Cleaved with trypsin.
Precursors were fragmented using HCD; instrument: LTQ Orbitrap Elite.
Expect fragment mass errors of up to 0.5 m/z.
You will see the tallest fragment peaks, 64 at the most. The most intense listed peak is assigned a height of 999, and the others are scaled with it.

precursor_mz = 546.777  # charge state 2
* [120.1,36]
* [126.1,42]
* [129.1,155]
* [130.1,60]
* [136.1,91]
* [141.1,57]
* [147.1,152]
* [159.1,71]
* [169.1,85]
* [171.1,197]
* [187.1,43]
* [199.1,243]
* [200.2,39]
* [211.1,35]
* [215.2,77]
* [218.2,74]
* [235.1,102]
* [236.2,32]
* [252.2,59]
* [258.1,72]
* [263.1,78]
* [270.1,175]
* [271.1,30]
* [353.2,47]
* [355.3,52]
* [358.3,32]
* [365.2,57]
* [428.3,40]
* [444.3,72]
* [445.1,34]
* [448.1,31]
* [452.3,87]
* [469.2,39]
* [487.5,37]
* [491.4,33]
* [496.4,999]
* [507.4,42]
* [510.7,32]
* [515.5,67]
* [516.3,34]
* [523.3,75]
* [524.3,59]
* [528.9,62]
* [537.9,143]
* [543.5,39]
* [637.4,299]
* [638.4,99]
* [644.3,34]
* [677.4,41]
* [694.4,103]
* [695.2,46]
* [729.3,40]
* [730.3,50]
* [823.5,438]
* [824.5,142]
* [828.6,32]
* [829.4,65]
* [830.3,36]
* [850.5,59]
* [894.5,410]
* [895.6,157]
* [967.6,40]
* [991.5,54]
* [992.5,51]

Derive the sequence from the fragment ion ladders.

Precursor record: m/z 546.777 | charge 2+ | neutral mass 1091.539 Da.

The y ions, taken from the C-terminus, build up from water plus a proton (19.018):
y1 147.1: +128.1 = K/Q
y2 218.2: +71.1 = A
y3 365.2: +147.0 = F
y4 452.3: +87.1 = S
y5 523.3: +71.0 = A
y6 637.4: +114.1 = N
y7 823.5: +186.1 = W
y8 894.5: +71.0 = A
y9 991.5: +97.0 = P
Difference between MH+ and the last y ion: 101.0 = T

Here is the b series, read from the N-terminus and starting from a proton (1.007):
b2 199.1: +198.1 = a gap (could be P + T, or V + V, in either order)
b3 270.1: +71.0 = A

The match is the peptide TPAWNASFAK. Its calculated mass is 1091.540 Da. The ladders do not distinguish K from Q.

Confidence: 99%
Assignments:
m/z 120.1: immonium F
m/z 129.1: y1-H2O
m/z 147.1: y1
m/z 159.1: immonium W
m/z 171.1: a2
m/z 199.1: b2
m/z 218.2: y2
m/z 252.2: b3-H2O
m/z 270.1: b3
m/z 365.2: y3
m/z 428.3: a4
m/z 452.3: y4
m/z 496.4: y9(2+)
m/z 523.3: y5
m/z 537.9: precursor-H2O(2+)
m/z 637.4: y6
m/z 638.4: y6 iso1
m/z 823.5: y7
m/z 824.5: y7 iso1
m/z 894.5: y8
m/z 895.6: y8 iso1
m/z 991.5: y9